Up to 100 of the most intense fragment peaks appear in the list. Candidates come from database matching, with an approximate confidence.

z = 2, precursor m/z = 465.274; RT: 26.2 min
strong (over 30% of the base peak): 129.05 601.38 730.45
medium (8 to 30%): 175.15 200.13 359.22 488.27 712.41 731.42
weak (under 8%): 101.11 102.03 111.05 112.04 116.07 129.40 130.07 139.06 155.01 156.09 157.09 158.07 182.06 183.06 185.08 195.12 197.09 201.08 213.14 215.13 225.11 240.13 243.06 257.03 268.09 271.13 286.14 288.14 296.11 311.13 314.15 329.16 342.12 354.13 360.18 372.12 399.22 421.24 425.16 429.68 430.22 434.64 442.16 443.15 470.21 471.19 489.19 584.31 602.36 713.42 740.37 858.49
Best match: AKELEALR, 0.99
Modified residues: none; Formula: C40H72N12O13; Intensity explained: 56%; Observed mass: 928.533 Da; Termini: one end was not made by the enzyme; Order taken from the database: A1-K2
Ion assignments: {"y1 +R": 175.15, "y2 +L": 288.14, "y3 +A": 359.22, "y4 +E": 488.27, "y5 +L": 601.38, "y6 +E": 730.45, "b2 +AK": 200.13, "b3 +E": 329.16, "y1-H2O": 157.09, "y1-NH3": 158.07, "y2-NH3": 271.13, "y3-NH3": 342.12, "y6-H2O": 712.41, "b2-NH3": 183.06, "b3-H2O": 311.13, "b4-NH3": 425.16, "y3 M+1": 360.18, "y4 M+1": 489.19, "y5 M+1": 602.36, "y6 M+1": 731.42}

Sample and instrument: The protease used was trypsin. The technique used to fragment the peptides was HCD. Fragment masses are of low resolution, good to about 0.5 m/z.